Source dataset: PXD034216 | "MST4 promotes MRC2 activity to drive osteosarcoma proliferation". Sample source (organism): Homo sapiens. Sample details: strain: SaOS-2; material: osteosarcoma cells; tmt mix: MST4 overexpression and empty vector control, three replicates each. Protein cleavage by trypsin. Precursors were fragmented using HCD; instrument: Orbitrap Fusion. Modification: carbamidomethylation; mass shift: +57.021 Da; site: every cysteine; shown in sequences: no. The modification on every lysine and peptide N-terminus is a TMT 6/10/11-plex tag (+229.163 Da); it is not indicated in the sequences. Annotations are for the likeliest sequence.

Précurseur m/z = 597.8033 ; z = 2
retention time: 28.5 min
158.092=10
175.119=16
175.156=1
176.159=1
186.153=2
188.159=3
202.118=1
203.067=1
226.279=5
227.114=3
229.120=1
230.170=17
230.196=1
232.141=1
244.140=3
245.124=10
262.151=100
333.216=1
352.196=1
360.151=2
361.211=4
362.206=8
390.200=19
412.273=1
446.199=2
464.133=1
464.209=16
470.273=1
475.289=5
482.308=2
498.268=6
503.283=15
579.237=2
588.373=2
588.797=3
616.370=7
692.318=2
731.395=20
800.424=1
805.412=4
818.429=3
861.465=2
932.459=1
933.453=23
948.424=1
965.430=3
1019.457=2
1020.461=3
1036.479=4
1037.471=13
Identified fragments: 175.119: y1 +R, 262.151: y2 +S, 464.209: y4 +SD, 579.237: y5 +D, 692.318: y6 +L, 805.412: y7 +L, 390.200: b1 +C, 503.283: b2 +L, 616.370: b3 +L, 731.395: b4 +D, 818.429: b5 +S, 933.453: b6 +D, 158.092: y1-17, 244.140: y2-18, 245.124: y2-17, 360.151: y3-17, 446.199: y4-18, 800.424: b5-18, 362.206: a1, 475.289: a2, 588.373: a3, 588.797: parent-18^2+, 203.067: internal DS, 229.120: internal LD, 230.170: cleaved tag
Ranking: {"CLLDSDSR": "99%"}
PTMs: only the fixed ones; Molecular formula: C45[13C]4H84N13[15N]O18S; Calculated monoisotopic mass: 1193.5913 Da; Mass error: +0.6 ppm; Backbone bonds with an ion: 7 of 7; Species: Homo sapiens; Order not shown by the fragments: none